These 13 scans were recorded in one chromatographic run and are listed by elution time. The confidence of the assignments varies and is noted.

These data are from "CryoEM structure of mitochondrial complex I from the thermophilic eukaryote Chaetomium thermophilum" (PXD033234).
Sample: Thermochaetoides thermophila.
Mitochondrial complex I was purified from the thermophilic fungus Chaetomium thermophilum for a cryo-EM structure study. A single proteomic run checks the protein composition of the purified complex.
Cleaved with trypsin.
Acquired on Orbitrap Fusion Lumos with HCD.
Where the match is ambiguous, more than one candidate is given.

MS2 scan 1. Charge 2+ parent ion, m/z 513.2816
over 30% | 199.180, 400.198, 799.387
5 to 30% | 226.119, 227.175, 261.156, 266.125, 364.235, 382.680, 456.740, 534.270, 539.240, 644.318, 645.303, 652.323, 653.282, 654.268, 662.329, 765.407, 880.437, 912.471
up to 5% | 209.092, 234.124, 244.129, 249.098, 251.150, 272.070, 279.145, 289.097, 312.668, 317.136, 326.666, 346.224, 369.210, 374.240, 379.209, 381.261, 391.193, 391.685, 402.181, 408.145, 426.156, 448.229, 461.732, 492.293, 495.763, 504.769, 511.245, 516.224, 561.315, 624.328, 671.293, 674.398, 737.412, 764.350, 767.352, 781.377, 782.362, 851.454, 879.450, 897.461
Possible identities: {"IIHQC[Carbamidomethyl]LNK": "99%"}
Formula: C44H76N14O12S | Cleavages seen: 7 of 7 | From protein: NADH-ubiquinone oxidoreductase 49 kDa subunit-like protein (CTHT_0057080, G0SCG0)
Interpreted peaks: {"y(2)": 261.156, "y(3)": 374.240, "y(4)": 534.270, "y(5)": 662.329, "y(6)": 799.387, "y(6)^2": 400.198, "y(7)": 912.471, "y(7)^2": 456.740, "b(2)": 227.175, "b(3)": 364.235, "b(4)": 492.293, "b(5)": 652.323, "b(5)^2": 326.666, "b(6)": 765.407, "b(7)": 879.450, "y(2)-17": 244.129, "y(5)-17": 645.303, "y(6)-17": 782.362, "y(6)-17^2": 391.685, "y(7)-17^2": 448.229, "b(3)-18": 346.224, "a(2)": 199.180, "a(5)": 624.328, "a(6)": 737.412, "a(7)": 851.454, "prec-17^2": 504.769, "IH internal": 251.150, "HQ internal": 266.125, "QC[Carbamidomethyl] internal": 289.097, "IHQ internal": 379.209, "QC[Carbamidomethyl]L internal": 402.181, "HQC[Carbamidomethyl] internal": 426.156, "QC[Carbamidomethyl]LN internal": 516.224, "IHQC[Carbamidomethyl] internal": 539.240}

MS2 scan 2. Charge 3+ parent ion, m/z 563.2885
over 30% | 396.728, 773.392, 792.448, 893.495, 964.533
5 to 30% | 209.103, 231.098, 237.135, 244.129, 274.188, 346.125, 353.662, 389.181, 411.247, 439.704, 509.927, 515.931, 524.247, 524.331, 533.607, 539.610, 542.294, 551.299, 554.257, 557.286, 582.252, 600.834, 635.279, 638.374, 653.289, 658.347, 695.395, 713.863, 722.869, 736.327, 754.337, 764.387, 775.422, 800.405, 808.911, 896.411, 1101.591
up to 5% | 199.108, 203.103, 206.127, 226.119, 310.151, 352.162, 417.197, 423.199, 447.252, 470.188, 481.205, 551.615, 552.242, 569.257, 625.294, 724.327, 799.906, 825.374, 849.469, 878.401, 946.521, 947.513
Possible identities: {"AATEDVHATPGNLHVR": "99%"}
Formula: C71H114N24O24 | Cleavages seen: 14 of 15 | From protein: DnaJ homolog 1, mitochondrial (CTHT_0030270, G0S3Q7)
Interpreted peaks: {"y(2)": 274.188, "y(3)": 411.247, "y(3)^2": 206.127, "y(4)": 524.331, "y(5)": 638.374, "y(6)": 695.395, "y(7)": 792.448, "y(7)^2": 396.728, "y(8)": 893.495, "y(8)^2": 447.252, "y(9)": 964.533, "y(10)": 1101.591, "y(10)^2": 551.299, "y(11)^2": 600.834, "y(12)^2": 658.347, "y(13)^2": 722.869, "y(14)^2": 773.392, "y(14)^3": 515.931, "y(15)^2": 808.911, "y(15)^3": 539.610, "b(3)": 244.129, "b(7)": 724.327, "b(9)": 896.411, "y(7)-17": 775.422, "y(9)-18": 946.521, "y(9)-17": 947.513, "y(10)-18^2": 542.294, "y(13)-18^2": 713.863, "y(14)-18^2": 764.387, "y(15)-18^2": 799.906, "y(15)-17^2": 800.405, "b(3)-18": 226.119, "b(5)-18": 470.188, "b(6)-18": 569.257, "b(7)-18^2": 353.662, "b(8)-18^2": 389.181, "b(9)-18": 878.401, "b(9)-18^2": 439.704, "prec-18^3": 557.286, "TP internal": 199.108, "TE-28 internal": 203.103, "HA internal": 209.103, "TE internal": 231.098, "VH internal": 237.135, "HAT internal": 310.151, "TED internal": 346.125, "DVH internal": 352.162, "DVHA internal": 423.199, "EDVH internal": 481.205}

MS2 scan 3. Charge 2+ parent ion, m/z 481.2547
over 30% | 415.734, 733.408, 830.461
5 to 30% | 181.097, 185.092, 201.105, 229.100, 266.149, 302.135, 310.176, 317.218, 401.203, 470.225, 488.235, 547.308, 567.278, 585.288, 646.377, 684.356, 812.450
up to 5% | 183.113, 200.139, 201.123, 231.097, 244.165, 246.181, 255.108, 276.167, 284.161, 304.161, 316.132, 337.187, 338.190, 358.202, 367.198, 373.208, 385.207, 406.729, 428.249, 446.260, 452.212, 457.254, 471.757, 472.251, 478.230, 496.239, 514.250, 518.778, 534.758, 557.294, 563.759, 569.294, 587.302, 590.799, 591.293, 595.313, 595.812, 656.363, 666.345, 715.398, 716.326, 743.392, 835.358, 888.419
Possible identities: {"MPSVTEAVK": "99%"}
Formula: C41H72N10O14S | Cleavages seen: 7 of 8 | From protein: Mitochondrial intermembrane space import and assembly protein 40 (CTHT_0064920, G0SG38)
Interpreted peaks: {"y(2)": 246.181, "y(3)": 317.218, "y(4)": 446.260, "y(5)": 547.308, "y(6)": 646.377, "y(7)": 733.408, "y(8)": 830.461, "y(8)^2": 415.734, "b(2)": 229.100, "b(3)": 316.132, "b(7)": 716.326, "y(4)-18": 428.249, "y(7)-18": 715.398, "y(7)-18^2": 358.202, "y(8)-18": 812.450, "y(8)-18^2": 406.729, "a(2)": 201.105, "prec-18^2": 472.251, "VT-18 internal": 183.113, "PS internal": 185.092, "VT internal": 201.123, "TE internal": 231.097, "PSV-18 internal": 266.149, "PSV internal": 284.161, "TEA internal": 302.135, "PSVT internal": 385.207, "VTEA internal": 401.203, "PSVTE internal": 514.250, "PSVTEA internal": 585.288}

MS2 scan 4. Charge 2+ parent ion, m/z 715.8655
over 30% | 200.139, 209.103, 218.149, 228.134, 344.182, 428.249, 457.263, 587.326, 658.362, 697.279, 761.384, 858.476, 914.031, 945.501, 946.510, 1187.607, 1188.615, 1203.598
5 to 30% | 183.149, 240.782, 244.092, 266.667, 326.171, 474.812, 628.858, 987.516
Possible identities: {"NLSEESLAANVQR": "90%"}
Formula: C58H99N19O23 | Cleavages seen: 5 of 12 | From protein: 60S ribosomal protein L13 (CTHT_0045000, G0S992)
Interpreted peaks: {"y(5)": 587.326, "y(6)": 658.362, "y(8)": 858.476, "y(9)": 987.516, "y(11)": 1203.598, "b(2)": 228.134, "a(2)": 200.139}

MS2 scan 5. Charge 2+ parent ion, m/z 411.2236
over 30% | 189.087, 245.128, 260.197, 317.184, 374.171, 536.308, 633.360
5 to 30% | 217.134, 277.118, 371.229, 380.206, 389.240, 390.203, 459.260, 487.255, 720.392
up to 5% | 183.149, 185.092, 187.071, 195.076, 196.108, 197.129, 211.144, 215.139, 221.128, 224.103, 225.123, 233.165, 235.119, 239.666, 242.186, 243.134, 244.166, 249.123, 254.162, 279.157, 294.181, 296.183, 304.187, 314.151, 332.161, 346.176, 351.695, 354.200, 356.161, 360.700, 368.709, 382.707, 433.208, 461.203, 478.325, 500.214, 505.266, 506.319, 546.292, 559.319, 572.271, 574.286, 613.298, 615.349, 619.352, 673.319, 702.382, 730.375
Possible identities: {"TSPFELK": "98%"}
Formula: C38H60N8O12 | Cleavages seen: 5 of 6 | From protein: Transmembrane 9 superfamily member (CTHT_0037530, G0S7Z3)
Interpreted peaks: {"y(2)": 260.197, "y(3)": 389.240, "y(4)": 536.308, "y(5)": 633.360, "y(5)^2": 317.184, "y(6)": 720.392, "y(6)^2": 360.700, "b(2)": 189.087, "b(4)": 433.208, "y(2)-18": 242.186, "y(3)-18": 371.229, "y(5)-18": 615.349, "y(6)-18": 702.382, "y(6)-18^2": 351.695, "SP internal": 185.092, "EL-28 internal": 215.139, "PF-28 internal": 217.134, "EL-18 internal": 225.123, "EL internal": 243.134, "PF internal": 245.128, "FE-28 internal": 249.123, "FE internal": 277.118, "SPF-18 internal": 314.151, "SPF internal": 332.161, "PFE-18 internal": 356.161, "PFE internal": 374.171, "FEL internal": 390.203, "SPFE internal": 461.203, "PFEL internal": 487.255}

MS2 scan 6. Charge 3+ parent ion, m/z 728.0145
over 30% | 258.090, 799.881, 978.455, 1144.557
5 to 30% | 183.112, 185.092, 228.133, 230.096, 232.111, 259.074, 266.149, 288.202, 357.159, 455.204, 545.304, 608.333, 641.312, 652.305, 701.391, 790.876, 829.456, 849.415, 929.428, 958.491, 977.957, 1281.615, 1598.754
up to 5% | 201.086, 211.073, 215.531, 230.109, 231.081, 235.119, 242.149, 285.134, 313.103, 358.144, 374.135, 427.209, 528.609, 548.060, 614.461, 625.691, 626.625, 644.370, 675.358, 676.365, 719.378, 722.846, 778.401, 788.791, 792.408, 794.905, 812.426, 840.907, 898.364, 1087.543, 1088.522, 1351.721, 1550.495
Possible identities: {"AGVPC[Carbamidomethyl]VPGYHGEEQGVEQLR": "99%"}
Formula: C93H144N28O31S | Cleavages seen: 14 of 19 | From protein: Acetyl-CoA hydrolase (CTHT_0015140, G0S1X1)
Interpreted peaks: {"y(2)": 288.202, "y(4)": 545.304, "y(5)": 644.370, "y(6)": 701.391, "y(7)": 829.456, "y(8)": 958.491, "y(9)": 1087.543, "y(10)": 1144.557, "y(11)": 1281.615, "y(11)^2": 641.312, "y(12)^2": 722.846, "y(14)": 1598.754, "y(14)^2": 799.881, "y(15)^2": 849.415, "y(16)^2": 929.428, "y(17)^2": 977.957, "y(17)^3": 652.305, "b(3)": 228.133, "y(7)-17": 812.426, "y(14)-18^2": 790.876, "y(15)-17^2": 840.907, "PC[Carbamidomethyl]-28 internal": 230.096, "QL internal": 242.149, "PC[Carbamidomethyl] internal": 258.090, "VPC[Carbamidomethyl] internal": 357.159, "PGYH internal": 455.204, "y(17)^2 13C": 978.455}

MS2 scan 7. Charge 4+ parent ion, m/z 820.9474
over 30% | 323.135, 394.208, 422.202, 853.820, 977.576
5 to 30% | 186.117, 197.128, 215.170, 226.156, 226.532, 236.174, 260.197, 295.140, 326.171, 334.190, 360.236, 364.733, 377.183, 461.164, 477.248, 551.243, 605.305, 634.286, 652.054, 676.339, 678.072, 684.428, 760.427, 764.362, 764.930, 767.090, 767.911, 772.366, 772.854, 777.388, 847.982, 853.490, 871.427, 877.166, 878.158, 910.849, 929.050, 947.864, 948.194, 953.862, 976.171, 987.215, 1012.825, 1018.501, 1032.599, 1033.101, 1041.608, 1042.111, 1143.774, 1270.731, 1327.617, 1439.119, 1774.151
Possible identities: {"[Gln->pyro-Glu]-QNPVETAPEHLQPPPVQRPTTAPKPVIDLK": "90%"}
Formula: C148H238N40O44 | Cleavages seen: 10 of 29 | From protein: serine--tRNA ligase (CTHT_0007410, G0RYP4)
Interpreted peaks: {"y(2)": 260.197, "y(6)": 684.428, "y(17)^2": 929.050, "y(18)^2": 977.576, "y(18)^3": 652.054, "y(19)^2": 1041.608, "y(23)^3": 853.490, "y(24)^3": 877.166, "y(25)^3": 910.849, "y(26)^3": 953.862, "b(3)": 323.135, "b(4)": 422.202, "b(5)": 551.243, "b(12)": 1327.617, "y(19)-18^2": 1032.599, "y(19)-17^2": 1033.101, "y(23)-18^2": 1270.731, "b(6)-18": 634.286, "a(3)": 295.140, "a(4)": 394.208, "PV internal": 197.128, "PK internal": 226.156, "PVE internal": 326.171, "PEHL internal": 477.248, "PEHLQ internal": 605.305, "y(19)^2 13C": 1042.111}

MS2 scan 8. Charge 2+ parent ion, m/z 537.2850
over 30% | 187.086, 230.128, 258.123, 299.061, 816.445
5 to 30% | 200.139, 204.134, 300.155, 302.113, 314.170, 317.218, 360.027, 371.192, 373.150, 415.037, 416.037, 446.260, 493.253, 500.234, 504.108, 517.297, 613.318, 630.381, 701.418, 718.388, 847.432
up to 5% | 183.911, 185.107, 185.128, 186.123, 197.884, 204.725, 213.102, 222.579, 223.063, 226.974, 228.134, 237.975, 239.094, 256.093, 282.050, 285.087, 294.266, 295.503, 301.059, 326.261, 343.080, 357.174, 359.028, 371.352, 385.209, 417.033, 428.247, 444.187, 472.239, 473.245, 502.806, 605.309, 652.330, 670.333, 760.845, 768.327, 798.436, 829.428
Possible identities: {"AWDALAELGK": "99%"}
Formula: C49H76N12O15 | Cleavages seen: 7 of 9 | From protein: Uncharacterized protein (CTHT_0040010, G0S8Q9)
Interpreted peaks: {"y(2)": 204.134, "y(3)": 317.218, "y(4)": 446.260, "y(5)": 517.297, "y(6)": 630.381, "y(7)": 701.418, "y(8)": 816.445, "b(2)": 258.123, "b(3)": 373.150, "b(4)": 444.187, "y(2)-18": 186.123, "y(4)-18": 428.247, "y(8)-18": 798.436, "y(9)-17^2": 493.253, "a(2)": 230.128, "AL internal": 185.128, "DAL internal": 300.155, "WD internal": 302.113, "LAE internal": 314.170, "DALA internal": 371.192, "ALAE internal": 385.209}
Looks chimeric with: NLELADMIR, charge 2, m/z 537.78; its peaks: b(2) 228.134, b(3) 357.174, y(5) 605.309, y(6) 718.388, y(7) 847.432

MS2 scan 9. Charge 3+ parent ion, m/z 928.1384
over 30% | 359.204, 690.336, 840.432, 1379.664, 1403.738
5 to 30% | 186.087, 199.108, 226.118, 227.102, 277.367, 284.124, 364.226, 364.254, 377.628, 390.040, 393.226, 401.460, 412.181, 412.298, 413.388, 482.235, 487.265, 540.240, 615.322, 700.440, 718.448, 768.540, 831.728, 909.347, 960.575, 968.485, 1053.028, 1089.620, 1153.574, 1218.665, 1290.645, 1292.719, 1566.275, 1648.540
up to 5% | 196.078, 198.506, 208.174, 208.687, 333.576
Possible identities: {"LPPPLTVLEEEGQPEGQQPQQQPSR": "90%"}
Formula: C120H192N34O42 | Cleavages seen: 11 of 24 | From protein: Uncharacterized protein (CTHT_0040850, G0SA34)
Interpreted peaks: {"y(3)": 359.204, "y(4)": 487.265, "y(5)": 615.322, "y(7)": 840.432, "y(8)": 968.485, "y(10)": 1153.574, "y(12)": 1379.664, "y(12)^2": 690.336, "b(7)": 718.448, "b(9)": 960.575, "b(10)": 1089.620, "b(11)": 1218.665, "b(13)": 1403.738, "b(7)-18": 700.440, "GQ internal": 186.087, "PE-28 internal": 199.108, "QP internal": 226.118, "PE internal": 227.102, "PEG internal": 284.124, "EGQP internal": 412.181, "QQPQ internal": 482.235, "PEGQQ internal": 540.240}

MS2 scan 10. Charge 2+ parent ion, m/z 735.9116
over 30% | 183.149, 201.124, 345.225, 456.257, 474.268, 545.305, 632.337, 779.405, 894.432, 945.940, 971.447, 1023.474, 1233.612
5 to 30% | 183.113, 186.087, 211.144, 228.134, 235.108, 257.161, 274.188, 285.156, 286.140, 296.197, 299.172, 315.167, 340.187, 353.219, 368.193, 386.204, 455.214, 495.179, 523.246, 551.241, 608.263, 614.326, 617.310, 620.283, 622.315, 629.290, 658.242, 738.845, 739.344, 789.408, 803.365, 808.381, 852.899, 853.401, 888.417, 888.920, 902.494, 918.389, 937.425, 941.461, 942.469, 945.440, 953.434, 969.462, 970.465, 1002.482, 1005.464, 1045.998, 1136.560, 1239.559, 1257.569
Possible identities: {"IAVDAVLSVADLER": "60%"}
Interpreted peaks: {"y(7)": 789.408, "y(8)": 902.494, "y(7)-18^2": 386.204}

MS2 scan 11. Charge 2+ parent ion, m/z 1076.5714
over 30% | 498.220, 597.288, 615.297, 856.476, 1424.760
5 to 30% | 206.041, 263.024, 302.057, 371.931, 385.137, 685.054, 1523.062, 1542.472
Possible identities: {"DGETIVIPSGEVVPGDLVEVK": "60%"}
Interpreted peaks: {"y(8)": 856.476, "y(14)": 1424.760, "b(6)": 615.297, "b(4)-18": 385.137, "b(5)-18": 498.220, "b(6)-18": 597.288}

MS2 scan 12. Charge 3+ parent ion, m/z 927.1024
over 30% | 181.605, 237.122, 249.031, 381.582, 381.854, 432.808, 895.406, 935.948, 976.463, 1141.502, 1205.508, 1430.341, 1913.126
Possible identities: {"TYADEVTPVPSITSLYM[Oxidation]GANWYER": "60%"}
Interpreted peaks: {"y(7)": 895.406, "y(9)": 1205.508, "b(9)": 976.463, "y(9)-64": 1141.502, "a(2)": 237.122}

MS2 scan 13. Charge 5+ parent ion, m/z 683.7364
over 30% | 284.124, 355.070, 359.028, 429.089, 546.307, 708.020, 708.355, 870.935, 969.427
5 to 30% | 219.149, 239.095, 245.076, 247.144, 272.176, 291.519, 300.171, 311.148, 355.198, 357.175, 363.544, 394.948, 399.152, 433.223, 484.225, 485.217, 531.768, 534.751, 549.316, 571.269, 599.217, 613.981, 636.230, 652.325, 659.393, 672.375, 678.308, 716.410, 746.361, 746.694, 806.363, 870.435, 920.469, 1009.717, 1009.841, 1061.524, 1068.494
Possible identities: {"FVWLLGADEFDPADVPKDAFIVYQGHHGDR": "90%"}
Formula: C159H224N40O45 | Cleavages seen: 14 of 29 | From protein: NADH-ubiquinone oxidoreductase 78 kDa subunit, mitochondrial (CTHT_0005960, G0RYA1)
Interpreted peaks: {"y(4)": 484.225, "y(5)^2": 311.148, "y(6)": 678.308, "y(7)": 806.363, "y(8)": 969.427, "y(8)^2": 485.217, "y(9)": 1068.494, "y(9)^2": 534.751, "y(15)^2": 870.435, "y(19)^2": 1061.524, "y(19)^3": 708.020, "y(20)^3": 746.361, "b(2)": 247.144, "b(3)": 433.223, "b(4)": 546.307, "b(5)": 659.393, "b(6)": 716.410, "a(2)": 219.149, "DPA internal": 284.124, "LGAD internal": 357.175, "DPAD internal": 399.152, "PKDAFI internal": 672.375, "y(19)^3 13C": 708.355, "y(20)^3 13C": 746.694}